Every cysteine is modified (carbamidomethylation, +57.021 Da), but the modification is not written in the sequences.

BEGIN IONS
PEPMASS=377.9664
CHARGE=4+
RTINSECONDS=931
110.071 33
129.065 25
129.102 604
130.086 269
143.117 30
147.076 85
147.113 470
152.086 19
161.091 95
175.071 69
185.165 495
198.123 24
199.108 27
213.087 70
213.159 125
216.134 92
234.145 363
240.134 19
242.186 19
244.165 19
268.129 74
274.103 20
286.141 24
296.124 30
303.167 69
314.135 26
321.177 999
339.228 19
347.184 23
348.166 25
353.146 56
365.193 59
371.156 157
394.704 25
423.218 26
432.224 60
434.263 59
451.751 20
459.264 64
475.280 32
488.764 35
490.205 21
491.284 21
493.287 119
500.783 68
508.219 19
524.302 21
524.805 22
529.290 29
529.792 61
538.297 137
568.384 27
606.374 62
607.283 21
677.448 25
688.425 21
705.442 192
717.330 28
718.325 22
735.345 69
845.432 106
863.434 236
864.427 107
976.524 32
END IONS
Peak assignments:
m/z 147.113: y1
m/z 234.145: y2
m/z 321.177: y3
m/z 161.091: y3(2+)
m/z 434.263: y4
m/z 491.284: y5
m/z 213.159: b2
m/z 568.384: b5
m/z 705.442: b6
m/z 459.264: b8(2+)
m/z 538.297: b10(2+)
m/z 129.102: y1-H2O
m/z 130.086: y1-NH3
m/z 216.134: y2-H2O
m/z 303.167: y3-H2O
m/z 152.086: y3-H2O(2+)
m/z 688.425: b6-NH3
m/z 500.783: b9-H2O(2+)
m/z 529.290: b10-H2O(2+)
m/z 529.792: b10-NH3(2+)
m/z 185.165: a2
m/z 677.448: a6
m/z 147.076: SS-CO internal
m/z 175.071: SS internal
m/z 213.087: PD internal
m/z 242.186: LK internal
m/z 274.103: DTG internal
m/z 296.124: PDT-H2O internal
m/z 314.135: PDT internal
m/z 365.193: QVH internal
m/z 371.156: PDTG internal
m/z 493.287: KQVH internal
m/z 110.071: H immonium
Shortlist: {"VLKQVHPDTGISSK": 0.99}
Mods: none; Explained intensity: 79%; Backbone bonds with an ion: 9 of 13; Measured neutral mass: 1507.836 Da; Order not shown by the fragments: V1-L2, K3-V5, P7-D8

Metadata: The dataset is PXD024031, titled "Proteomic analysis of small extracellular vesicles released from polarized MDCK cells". The biological source of the sample is Canis lupus familiaris. Recorded for this sample: strain: MDCK; material: small extracellular vesicles (100,000 g pellet) from conditioned medium; medium: culture medium without fetal bovine serum. Digestion of the proteins employed trypsin. What were the spectra measured on? Q Exactive.